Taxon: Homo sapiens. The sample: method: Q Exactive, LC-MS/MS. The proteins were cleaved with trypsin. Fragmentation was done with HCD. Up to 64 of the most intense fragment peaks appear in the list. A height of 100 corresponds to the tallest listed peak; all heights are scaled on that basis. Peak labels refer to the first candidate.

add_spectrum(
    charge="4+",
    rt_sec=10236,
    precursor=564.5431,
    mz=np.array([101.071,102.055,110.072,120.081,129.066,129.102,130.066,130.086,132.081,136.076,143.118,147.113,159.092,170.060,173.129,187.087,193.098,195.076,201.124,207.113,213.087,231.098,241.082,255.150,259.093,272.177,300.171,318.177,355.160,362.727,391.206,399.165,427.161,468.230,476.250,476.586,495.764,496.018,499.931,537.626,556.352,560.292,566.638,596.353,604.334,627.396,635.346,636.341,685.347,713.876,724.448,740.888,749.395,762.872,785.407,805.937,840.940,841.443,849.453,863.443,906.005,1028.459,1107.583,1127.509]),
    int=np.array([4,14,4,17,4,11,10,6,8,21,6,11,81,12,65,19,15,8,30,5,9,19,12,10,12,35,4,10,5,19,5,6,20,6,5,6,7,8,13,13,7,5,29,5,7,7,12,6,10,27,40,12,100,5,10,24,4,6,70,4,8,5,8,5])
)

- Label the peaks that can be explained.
  102.055 -> a1 | 120.081 -> immonium F | 129.102 -> y1-H2O | 130.086 -> y1-NH3 | 136.076 -> immonium Y | 147.113 -> y1 | 159.092 -> immonium W | 173.129 -> int IS-CO | 201.124 -> int IS | 231.098 -> a2 | 241.082 -> b2-H2O | 259.093 -> b2 | 272.177 -> int WI-CO | 300.171 -> int WI | 318.177 -> y6++ | 391.206 -> int AYR | 427.161 -> b3-H2O | 476.250 -> y12+++ | 476.586 -> y12+++ 13C | 499.931 -> y13+++ | 537.626 -> y14+++ | 566.638 -> y15+++ | 604.334 -> y16+++ | 635.346 -> y6 | 713.876 -> y12++ | 740.888 -> y13-NH3++ | 749.395 -> y13++ | 805.937 -> y14++ | 840.940 -> y15-NH3++ | 841.443 -> y15-NH3++ 13C | 849.453 -> y15++ | 1107.583 -> y10

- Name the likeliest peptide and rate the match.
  {"EEWISLAYRPFLDASRSSK": "99%"}

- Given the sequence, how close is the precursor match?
  Theoretical m/z = 564.5418, thus error = +2.2 ppm.

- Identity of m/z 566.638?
  That's y15+++ at m/z 566.638, in other words the last 15 residues (SLAYRPFLDASRSSK), charge 3+.